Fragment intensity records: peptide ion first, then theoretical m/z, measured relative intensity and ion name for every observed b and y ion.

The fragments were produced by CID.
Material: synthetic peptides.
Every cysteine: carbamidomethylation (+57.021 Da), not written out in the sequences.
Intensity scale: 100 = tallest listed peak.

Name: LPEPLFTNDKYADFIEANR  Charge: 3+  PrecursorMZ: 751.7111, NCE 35
mz[1021.995]=100.0 y17++
mz[489.242]=75.0 y4
mz[864.421]=63.7 y7
mz[602.326]=62.2 y5
mz[935.458]=55.6 y8
mz[852.405]=52.1 y14++
mz[1070.521]=44.7 y18++
mz[1098.521]=41.1 y9
mz[340.187]=38.5 b3
mz[360.199]=27.8 y3
mz[613.812]=25.3 y10++
mz[826.404]=25.2 b14++
mz[697.392]=24.4 b6
mz[550.324]=20.6 b5
mz[1027.510]=17.8 b9
mz[1155.604]=17.1 b10
mz[695.356]=16.3 b12++
mz[659.838]=15.5 b11++
mz[728.347]=14.3 y12++
mz[882.946]=10.9 b15++
mz[437.239]=9.0 b4
mz[798.440]=8.1 b7
mz[908.947]=7.7 y15++
mz[947.467]=7.2 b16++
mz[912.483]=6.9 b8
mz[671.325]=6.3 y11++
mz[1226.616]=5.5 y10
mz[289.162]=3.4 y2
mz[375.201]=2.6 y6++
mz[982.986]=2.5 b17++
mz[1040.007]=2.3 b18++
mz[1389.705]=1.4 b12
mz[1341.643]=1.4 y11
mz[301.666]=1.3 y5++
mz[211.144]=1.2 b2
mz[1556.734]=1.1 y13
mz[1504.732]=0.9 b13
mz[432.714]=0.8 y7++
mz[749.394]=0.8 y6
mz[1651.800]=0.4 b14
mz[752.870]=0.3 b13++
mz[1318.668]=0.2 b11
mz[245.124]=0.2 y4++
mz[1455.686]=0.2 y12
mz[1703.802]=0.2 y14

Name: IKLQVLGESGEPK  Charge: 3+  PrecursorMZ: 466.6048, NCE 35
mz[703.326]=100.0 y7
mz[348.244]=61.4 b6++
mz[517.262]=41.5 y5
mz[578.814]=38.4 y11++
mz[582.397]=37.8 b5
mz[408.709]=25.0 y8++
mz[430.230]=24.3 y4
mz[695.481]=19.4 b6
mz[577.824]=19.3 b11++
mz[441.276]=18.3 b8++
mz[244.166]=16.1 y2
mz[352.167]=13.9 y7++
mz[646.304]=13.9 y6
mz[458.243]=13.7 y9++
mz[484.792]=12.5 b9++
mz[242.168]=12.0 b4++
mz[242.186]=12.0 b2
mz[376.755]=9.5 b7++
mz[291.702]=8.7 b5++
mz[483.329]=8.1 b4
mz[642.862]=7.8 y12++
mz[816.410]=7.6 y8
mz[752.503]=5.3 b7
mz[259.134]=4.6 y5++
mz[187.108]=4.5 y3++
mz[513.303]=3.7 b10++
mz[323.656]=3.5 y6++
mz[522.272]=3.5 y10++
mz[881.545]=2.6 b8
mz[355.270]=2.5 b3
mz[373.208]=2.1 y3
mz[915.478]=1.5 y9
mz[626.351]=1.0 b12++
mz[147.113]=0.3 y1
mz[1154.642]=0.1 b11
mz[968.578]=0.1 b9

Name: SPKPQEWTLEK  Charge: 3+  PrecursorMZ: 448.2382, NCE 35
mz[490.287]=100.0 y4
mz[628.338]=77.0 y10++
mz[676.366]=73.8 y5
mz[334.174]=48.3 b6++
mz[667.341]=46.4 b6
mz[579.811]=40.2 y9++
mz[598.801]=39.2 b10++
mz[427.214]=36.5 b7++
mz[389.239]=33.0 y3
mz[338.687]=30.7 y5++
mz[538.298]=22.4 b5
mz[805.409]=21.9 y6
mz[477.738]=13.9 b8++
mz[269.653]=11.0 b5++
mz[185.092]=10.4 b2
mz[515.764]=9.5 y8++
mz[276.155]=8.3 y2
mz[157.097]=6.7 b3++
mz[245.647]=6.4 y4++
mz[147.113]=5.7 y1
mz[313.187]=4.9 b3
mz[410.240]=4.0 b4
mz[853.420]=3.3 b7
mz[1030.520]=2.8 y8
mz[954.468]=1.2 b8
mz[467.237]=1.0 y7++
mz[195.123]=0.9 y3++
mz[1067.552]=0.3 b9
mz[205.624]=0.3 b4++
mz[933.468]=0.2 y7

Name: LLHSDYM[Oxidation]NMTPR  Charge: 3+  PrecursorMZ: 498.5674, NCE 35
mz[373.219]=100.0 y3
mz[561.241]=64.1 b9++
mz[438.700]=56.9 b7++
mz[618.303]=45.8 y5
mz[634.263]=36.4 y10++
mz[272.172]=21.8 y2
mz[729.357]=20.8 b6
mz[611.765]=19.9 b10++
mz[383.173]=16.8 y6++
mz[504.260]=11.3 y4
mz[464.704]=11.1 y7++
mz[566.293]=10.8 b5
mz[309.655]=10.4 y5++
mz[175.119]=7.7 y1
mz[990.435]=6.0 b8
mz[765.338]=5.8 y6
mz[365.182]=4.8 b6++
mz[876.392]=4.7 b7
mz[227.175]=4.3 b2
mz[690.805]=4.0 y11++
mz[364.234]=3.7 b3
mz[226.137]=3.1 b4++
mz[451.266]=2.6 b4
mz[187.113]=2.5 y3++
mz[522.218]=2.2 y8++
mz[252.634]=2.1 y4++
mz[283.650]=0.9 b5++
mz[928.402]=0.3 y7

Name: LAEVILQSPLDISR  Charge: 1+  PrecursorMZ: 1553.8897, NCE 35
mz[1240.726]=100.0 y11
mz[700.399]=18.8 y6
mz[787.431]=15.0 y7
mz[1369.769]=13.4 y12
mz[1028.573]=12.0 y9
mz[1141.658]=9.9 y10
mz[526.324]=7.8 b5
mz[1440.806]=6.3 y13
mz[639.408]=4.7 b6
mz[915.489]=4.3 y8
mz[490.262]=4.3 y4
mz[854.498]=3.8 b8
mz[767.466]=3.7 b7
mz[1179.662]=3.4 b11
mz[1292.746]=2.3 b12
mz[1379.778]=2.0 b13
mz[1064.635]=1.8 b10
mz[951.551]=1.4 b9
mz[603.346]=1.1 y5